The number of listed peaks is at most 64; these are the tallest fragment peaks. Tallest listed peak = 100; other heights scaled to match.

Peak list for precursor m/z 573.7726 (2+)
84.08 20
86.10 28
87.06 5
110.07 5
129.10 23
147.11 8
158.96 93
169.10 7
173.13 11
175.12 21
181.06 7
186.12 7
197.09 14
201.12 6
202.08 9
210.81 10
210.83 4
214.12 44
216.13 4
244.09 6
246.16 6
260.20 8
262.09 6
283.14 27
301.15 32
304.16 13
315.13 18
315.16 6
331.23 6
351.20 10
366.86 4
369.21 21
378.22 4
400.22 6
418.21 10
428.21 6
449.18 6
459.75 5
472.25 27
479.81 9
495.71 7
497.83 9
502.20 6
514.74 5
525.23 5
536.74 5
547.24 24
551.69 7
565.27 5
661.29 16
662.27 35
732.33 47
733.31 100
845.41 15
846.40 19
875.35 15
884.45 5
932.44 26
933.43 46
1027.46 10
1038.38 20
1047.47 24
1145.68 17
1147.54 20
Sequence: VNSIAN(deam)ENER
Match probability: 95%
Next best: none in contention
PTMs: deamidation on N6
Elemental formula: C45H75N15O20
Monoisotopic mass: 1145.5313 Da
Matched intensity: 46%
Bonds covered: 9 of 9
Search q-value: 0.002
From protein: Blue (type 1) copper domain-containing protein (NVIE_024190, A0A060HJE2)
Position in protein: 174-183
Stretches of unproven order: none
Peak labels: 86.10 -> immonium L/I | 87.06 -> immonium N | 173.13 -> internal SI-CO | 175.12 -> y1 | 186.12 -> a2 | 197.09 -> b2-NH3 | 201.12 -> internal SI | 202.08 -> internal NS | 214.12 -> b2 | 244.09 -> internal EN | 283.14 -> b3-H2O | 301.15 -> b3 | 304.16 -> y2 | 315.16 -> internal NSI | 418.21 -> y3 | 547.24 -> y4 | 662.27 -> y5 | 733.31 -> y6 | 846.40 -> y7 | 933.43 -> y8 | 1047.47 -> y9

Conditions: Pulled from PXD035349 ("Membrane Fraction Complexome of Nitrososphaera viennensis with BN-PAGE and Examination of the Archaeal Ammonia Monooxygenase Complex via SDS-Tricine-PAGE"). Organism(s): Nitrososphaera viennensis EN76. The sample: strain: EN76; material: membrane fraction; medium: freshwater medium with ammonium chloride and pyruvate; setting: continuous bioreactor culture; extract: n-dodecyl-beta-D-maltoside solubilised membrane proteins, gel bands. Proteins were digested with trypsin. Acquisition instrument: Q Exactive HF. The software merged each recognised isotope cluster into one peak at charge 1.